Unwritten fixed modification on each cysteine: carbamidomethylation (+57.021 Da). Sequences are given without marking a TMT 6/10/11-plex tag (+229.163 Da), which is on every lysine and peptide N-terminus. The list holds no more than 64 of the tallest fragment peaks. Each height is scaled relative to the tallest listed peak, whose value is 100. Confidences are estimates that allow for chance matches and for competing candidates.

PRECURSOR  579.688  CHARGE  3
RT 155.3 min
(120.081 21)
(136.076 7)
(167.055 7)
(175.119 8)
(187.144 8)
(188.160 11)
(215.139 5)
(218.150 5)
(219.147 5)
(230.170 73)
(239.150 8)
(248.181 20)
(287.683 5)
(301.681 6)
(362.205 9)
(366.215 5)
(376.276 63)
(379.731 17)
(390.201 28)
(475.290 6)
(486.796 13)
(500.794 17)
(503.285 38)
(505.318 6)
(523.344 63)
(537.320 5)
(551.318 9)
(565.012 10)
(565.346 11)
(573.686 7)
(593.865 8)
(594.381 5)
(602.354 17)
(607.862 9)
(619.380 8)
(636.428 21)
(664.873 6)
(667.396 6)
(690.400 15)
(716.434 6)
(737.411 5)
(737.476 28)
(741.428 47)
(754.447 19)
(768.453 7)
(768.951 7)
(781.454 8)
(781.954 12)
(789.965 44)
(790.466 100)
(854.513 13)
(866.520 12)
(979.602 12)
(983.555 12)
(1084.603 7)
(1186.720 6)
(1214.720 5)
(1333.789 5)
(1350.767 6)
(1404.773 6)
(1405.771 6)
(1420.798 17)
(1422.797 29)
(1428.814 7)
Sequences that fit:
* CLVRLETLFK (confident)
PTMs: only the fixed ones
Theoretical neutral mass: 1736.0424 Da
Matched intensity: 54%
Backbone bonds with an ion: 9 of 9
Source protein: Calpain-2 catalytic subunit (CAPN2, P17655)
Residues: 665-674
Species: Homo sapiens
Residues whose order the peaks leave open: none
Explained peaks: 230.170 [intact tag]; 376.276 [y1]; 523.344 [y2]; 741.428 [b4-NH3]; 503.285 [b2]; 737.476 [y4]; 390.201 [b1]; 120.081 [F immonium]; 636.428 [y3]; 602.354 [b3]; 500.794 [b6^2+]; 379.731 [b4^2+]; 854.513 [b5-NH3]; 979.602 [y6]; 866.520 [y5]; 983.555 [b6-NH3]; 607.862 [b8^2+]; 362.205 [a1]; 551.318 [b7^2+]; 187.144 [int TL-CO]; 573.686 [precursor-H2O^3+]; 1084.603 [b7-NH3]; 475.290 [a2]; 1186.720 [a8]; 215.139 [int TL]; 1214.720 [b8]

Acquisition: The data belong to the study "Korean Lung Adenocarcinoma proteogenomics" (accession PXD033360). The specimen is from Homo sapiens. Sample conditions: material: lung tissue; clinical group: never-smoker lung adenocarcinoma without EGFR or ALK alteration; extract: tryptic peptides, high-pH reversed-phase fraction, global proteome; fraction: 5. Protease: trypsin. The spectra come from Q Exactive, and fragmentation was by HCD.